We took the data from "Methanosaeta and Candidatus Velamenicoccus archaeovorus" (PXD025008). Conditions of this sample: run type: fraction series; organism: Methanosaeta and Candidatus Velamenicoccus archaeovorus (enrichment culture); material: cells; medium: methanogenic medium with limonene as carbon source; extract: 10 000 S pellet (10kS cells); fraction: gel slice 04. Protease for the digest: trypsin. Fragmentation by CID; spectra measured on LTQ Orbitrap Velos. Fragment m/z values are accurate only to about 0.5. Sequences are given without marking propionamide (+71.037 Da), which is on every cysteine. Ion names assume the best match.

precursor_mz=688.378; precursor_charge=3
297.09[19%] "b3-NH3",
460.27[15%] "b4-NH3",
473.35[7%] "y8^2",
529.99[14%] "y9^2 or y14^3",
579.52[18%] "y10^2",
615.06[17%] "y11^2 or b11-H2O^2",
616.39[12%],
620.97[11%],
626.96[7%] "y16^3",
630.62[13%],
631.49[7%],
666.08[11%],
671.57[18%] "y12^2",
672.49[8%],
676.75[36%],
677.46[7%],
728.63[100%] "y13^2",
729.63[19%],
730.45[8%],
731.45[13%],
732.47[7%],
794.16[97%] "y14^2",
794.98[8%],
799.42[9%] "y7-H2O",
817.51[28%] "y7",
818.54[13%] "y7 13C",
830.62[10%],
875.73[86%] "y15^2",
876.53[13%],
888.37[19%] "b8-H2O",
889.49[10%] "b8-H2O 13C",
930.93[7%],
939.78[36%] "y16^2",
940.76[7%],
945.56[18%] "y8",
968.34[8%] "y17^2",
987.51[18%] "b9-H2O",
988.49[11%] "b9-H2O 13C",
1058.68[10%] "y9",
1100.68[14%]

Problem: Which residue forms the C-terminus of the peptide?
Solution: Lysine (K).

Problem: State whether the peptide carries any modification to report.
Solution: No, nothing to report.

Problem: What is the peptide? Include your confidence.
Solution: QGQYMNLAVLKDDLTLIK
Conf.: 99%

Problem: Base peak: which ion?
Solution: m/z 728.63 is assigned as y13^2, that is, the last 13 residues (NLAVLKDDLTLIK), charge 2+.